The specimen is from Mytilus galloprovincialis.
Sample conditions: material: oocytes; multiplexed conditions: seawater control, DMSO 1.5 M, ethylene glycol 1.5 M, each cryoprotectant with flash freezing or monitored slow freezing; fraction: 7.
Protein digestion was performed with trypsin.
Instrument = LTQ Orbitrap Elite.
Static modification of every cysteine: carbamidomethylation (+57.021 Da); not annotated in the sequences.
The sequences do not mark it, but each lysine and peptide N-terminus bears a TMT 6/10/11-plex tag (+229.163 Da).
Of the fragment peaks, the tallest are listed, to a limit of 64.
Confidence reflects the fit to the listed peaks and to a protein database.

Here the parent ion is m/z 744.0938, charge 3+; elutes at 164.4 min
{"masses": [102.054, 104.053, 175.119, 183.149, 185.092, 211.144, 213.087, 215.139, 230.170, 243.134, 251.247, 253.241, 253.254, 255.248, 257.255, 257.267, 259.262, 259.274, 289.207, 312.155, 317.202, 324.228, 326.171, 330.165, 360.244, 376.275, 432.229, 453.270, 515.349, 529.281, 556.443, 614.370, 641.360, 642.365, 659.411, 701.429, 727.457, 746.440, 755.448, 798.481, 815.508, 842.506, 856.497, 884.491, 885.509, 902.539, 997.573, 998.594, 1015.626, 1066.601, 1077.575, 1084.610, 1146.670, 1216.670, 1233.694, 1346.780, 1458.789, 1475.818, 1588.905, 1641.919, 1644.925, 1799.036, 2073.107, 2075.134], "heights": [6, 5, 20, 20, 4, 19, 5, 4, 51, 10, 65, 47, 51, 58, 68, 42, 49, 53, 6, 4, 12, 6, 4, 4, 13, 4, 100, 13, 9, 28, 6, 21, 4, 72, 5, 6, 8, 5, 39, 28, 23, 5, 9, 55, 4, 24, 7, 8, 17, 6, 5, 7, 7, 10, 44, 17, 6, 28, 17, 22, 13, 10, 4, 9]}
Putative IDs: {"SDPLLEISMISPWKR": 0.99}
PTMs: only the fixed ones; Precursor error: -0.1 ppm; Matched intensity: 60%; Cleavages seen: 12 of 14; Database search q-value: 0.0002; Order taken from the database: P12-K14
Fragment ions:
b2: 432.23
b4: 642.37
b6: 884.49
tag ion: 230.17
y8: 1233.69
b5: 755.45
y10: 1475.82
y4-NH3: 798.48
b3: 529.28
y5: 902.54
y4: 815.51
a4: 614.37
y1: 175.12
int. PL-CO: 183.15
int. PL: 211.14
y9: 1346.78
y11: 1588.91
y6: 1015.63
int. PLLE: 453.27
b1: 317.20
int. LE: 243.13
y13: 1799.04
y8-NH3: 1216.67
y2-NH3: 515.35
a6: 856.50
y6-NH3: 998.59
a5: 727.46
y7: 1146.67
b7: 997.57
b8: 1084.61
b8-H2O: 1066.60
int. PLL: 324.23
immonium E: 102.05
y10-NH3: 1458.79
y3-NH3: 701.43
a1: 289.21
int. DP: 213.09
immonium M: 104.05
y5-NH3: 885.51
int. LE-CO: 215.14
int. EIS-H2O: 312.16
int. DPL: 326.17
int. EIS: 330.17
int. SP: 185.09